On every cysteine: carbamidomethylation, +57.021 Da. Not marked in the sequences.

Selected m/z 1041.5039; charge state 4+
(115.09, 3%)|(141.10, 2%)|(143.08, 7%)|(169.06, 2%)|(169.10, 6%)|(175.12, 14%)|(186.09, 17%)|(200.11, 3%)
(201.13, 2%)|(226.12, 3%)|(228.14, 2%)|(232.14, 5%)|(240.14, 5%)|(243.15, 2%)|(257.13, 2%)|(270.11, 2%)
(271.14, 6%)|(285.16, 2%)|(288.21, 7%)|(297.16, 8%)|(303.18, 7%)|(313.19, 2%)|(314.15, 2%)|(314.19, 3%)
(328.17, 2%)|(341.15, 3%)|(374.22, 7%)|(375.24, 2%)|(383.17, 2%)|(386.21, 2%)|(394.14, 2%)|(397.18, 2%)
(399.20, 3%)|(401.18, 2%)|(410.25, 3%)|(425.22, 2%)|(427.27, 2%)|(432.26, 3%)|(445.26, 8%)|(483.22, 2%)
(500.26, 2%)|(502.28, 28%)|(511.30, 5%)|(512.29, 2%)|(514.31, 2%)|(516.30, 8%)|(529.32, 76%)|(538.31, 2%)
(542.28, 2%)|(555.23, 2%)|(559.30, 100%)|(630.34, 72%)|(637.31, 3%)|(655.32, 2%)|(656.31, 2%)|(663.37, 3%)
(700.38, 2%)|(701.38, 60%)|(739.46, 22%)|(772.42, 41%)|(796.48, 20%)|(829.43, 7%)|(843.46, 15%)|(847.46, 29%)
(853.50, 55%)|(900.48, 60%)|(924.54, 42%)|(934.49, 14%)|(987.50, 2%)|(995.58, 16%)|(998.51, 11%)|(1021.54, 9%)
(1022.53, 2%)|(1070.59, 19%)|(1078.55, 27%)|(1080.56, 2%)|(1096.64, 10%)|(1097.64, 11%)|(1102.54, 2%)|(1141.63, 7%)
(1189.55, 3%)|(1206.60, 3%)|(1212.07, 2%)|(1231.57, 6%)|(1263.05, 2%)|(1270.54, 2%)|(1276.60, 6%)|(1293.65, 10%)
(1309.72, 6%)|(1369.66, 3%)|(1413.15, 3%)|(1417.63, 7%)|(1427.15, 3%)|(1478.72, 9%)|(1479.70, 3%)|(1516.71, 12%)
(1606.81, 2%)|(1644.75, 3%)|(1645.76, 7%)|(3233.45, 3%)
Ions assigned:
y7	847.46
y10	1078.55
y1	175.12
y8	934.49
y12	1293.65
y14	1478.72
y4	516.30
y2	288.21
y11	1206.60
y5	663.37
Sequences that fit:
1. RRRAGCQRKGQISGEEASDEGEVQGQSQGSSPSFNNLR (0.60)
2. something else (0.40)

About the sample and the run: Sample from Homo sapiens. The fragmentation method was HCD.